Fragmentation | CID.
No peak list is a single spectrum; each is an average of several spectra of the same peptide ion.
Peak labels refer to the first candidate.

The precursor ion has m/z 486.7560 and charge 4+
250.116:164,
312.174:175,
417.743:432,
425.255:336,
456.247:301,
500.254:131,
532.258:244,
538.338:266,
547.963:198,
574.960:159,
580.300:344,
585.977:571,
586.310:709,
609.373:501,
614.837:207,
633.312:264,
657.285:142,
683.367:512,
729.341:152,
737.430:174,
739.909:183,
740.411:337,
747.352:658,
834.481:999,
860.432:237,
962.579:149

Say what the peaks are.
y2 312.174
y7++ 417.743
y3 425.255
internal-HEHK 532.258
y4 538.338
y13+++ 547.963
y14+++ 585.977
y14+++ 13C 586.310
y5 609.373
y10++ 614.837
y11++ 683.367
y6 737.430
y12++ 739.909
y7 834.481
y8 962.579

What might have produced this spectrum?
GMNYLHEHKPQAIIHR
How sure: 0.99

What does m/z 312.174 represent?
m/z 312.174 is due to y2, that is, the last 2 residues (HR), charge 1+.